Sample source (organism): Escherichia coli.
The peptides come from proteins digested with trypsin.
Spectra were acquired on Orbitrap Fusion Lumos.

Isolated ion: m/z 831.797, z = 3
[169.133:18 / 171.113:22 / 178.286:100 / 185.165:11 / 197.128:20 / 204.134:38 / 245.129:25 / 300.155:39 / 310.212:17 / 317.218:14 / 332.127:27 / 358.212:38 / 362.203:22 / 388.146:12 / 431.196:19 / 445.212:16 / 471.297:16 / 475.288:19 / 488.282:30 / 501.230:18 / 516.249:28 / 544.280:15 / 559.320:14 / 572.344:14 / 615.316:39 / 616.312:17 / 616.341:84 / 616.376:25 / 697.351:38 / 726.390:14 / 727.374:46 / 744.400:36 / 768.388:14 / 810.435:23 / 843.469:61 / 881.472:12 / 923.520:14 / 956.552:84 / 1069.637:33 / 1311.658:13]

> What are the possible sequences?
VAEMLAPVLTGNDLILVQGAGNIGK [0.99]

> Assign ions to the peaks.
616.341 -> y7, 956.552 -> y10, 843.469 -> y9, 727.374 -> y8-NH3, 300.155 -> b3, 615.316 -> b6, 204.134 -> y2, 744.400 -> y8, 1069.637 -> y11, 488.282 -> y5, 332.127 -> int AEM, 171.113 -> b2, 197.128 -> int PV, 431.196 -> b4, 169.133 -> int PV-CO, 310.212 -> int PVL, 445.212 -> int AEML, 544.280 -> b5, 726.390 -> y15-NH3++, 317.218 -> y3, 559.320 -> y6, 1311.658 -> b13, 388.146 -> int TGND

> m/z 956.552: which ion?
Peak m/z 956.552 -> y10: the last 10 residues (LVQGAGNIGK), charge 1+.

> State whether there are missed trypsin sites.
Zero.